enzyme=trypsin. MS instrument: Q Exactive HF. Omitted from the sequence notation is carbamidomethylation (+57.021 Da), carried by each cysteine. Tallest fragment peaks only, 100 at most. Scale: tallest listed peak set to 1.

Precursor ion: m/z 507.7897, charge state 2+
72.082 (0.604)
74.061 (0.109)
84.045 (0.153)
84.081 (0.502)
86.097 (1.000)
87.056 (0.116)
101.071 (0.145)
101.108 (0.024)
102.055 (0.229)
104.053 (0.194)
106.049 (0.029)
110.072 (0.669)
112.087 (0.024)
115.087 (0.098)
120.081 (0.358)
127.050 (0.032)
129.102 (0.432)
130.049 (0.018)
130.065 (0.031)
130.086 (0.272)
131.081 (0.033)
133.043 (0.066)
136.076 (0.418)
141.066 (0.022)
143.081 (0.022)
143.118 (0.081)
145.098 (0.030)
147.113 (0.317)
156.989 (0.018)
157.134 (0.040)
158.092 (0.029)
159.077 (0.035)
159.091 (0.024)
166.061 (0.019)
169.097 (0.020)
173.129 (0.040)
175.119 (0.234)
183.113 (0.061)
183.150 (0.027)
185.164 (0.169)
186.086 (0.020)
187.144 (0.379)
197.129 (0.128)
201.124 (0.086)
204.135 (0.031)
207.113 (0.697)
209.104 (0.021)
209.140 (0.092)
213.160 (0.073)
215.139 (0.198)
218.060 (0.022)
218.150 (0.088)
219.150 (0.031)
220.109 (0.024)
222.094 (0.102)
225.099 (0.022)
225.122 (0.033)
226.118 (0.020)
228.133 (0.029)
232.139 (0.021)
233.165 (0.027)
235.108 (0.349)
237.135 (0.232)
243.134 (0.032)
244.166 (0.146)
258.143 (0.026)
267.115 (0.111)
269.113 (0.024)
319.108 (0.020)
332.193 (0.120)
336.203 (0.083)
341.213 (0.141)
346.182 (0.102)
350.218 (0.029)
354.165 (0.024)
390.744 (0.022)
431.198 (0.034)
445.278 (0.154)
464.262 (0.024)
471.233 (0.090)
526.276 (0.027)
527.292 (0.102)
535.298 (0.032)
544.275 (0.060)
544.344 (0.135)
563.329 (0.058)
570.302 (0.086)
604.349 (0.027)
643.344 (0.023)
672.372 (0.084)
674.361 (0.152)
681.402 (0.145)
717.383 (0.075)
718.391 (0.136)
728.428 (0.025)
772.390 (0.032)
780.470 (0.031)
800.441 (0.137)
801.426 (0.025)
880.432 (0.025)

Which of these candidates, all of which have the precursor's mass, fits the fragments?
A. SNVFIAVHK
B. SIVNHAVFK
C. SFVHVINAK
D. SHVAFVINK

SFVHVINAK, candidate C. Compare the matched b and y ions: 1 for A, 2 for B, 12 for C and 2 for D.

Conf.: very high
Peak annotations:
  72.082 immonium V
  84.081 immonium K-NH3
  86.097 immonium L/I
  87.056 immonium N
  101.108 immonium K
  110.072 immonium H
  120.081 immonium F
  129.102 y(1)-H2O
  130.086 y(1)-NH3
  147.113 y(1)
  158.092 int. NA-CO
  185.164 int. VI-CO
  186.086 int. NA
  201.124 y(2)-NH3
  207.113 a(2)
  209.140 int. VH-CO
  213.160 int. VI
  218.150 y(2)
  228.133 int. IN
  235.108 b(2)
  237.135 int. VH
  332.193 y(3)
  336.203 int. VHV
  341.213 y(6)++
  350.218 int. HVI
  390.744 y(7)++
  445.278 y(4)
  464.262 int. HVIN
  471.233 b(4)
  544.344 y(5)
  570.302 b(5)
  681.402 y(6)
  780.470 y(7)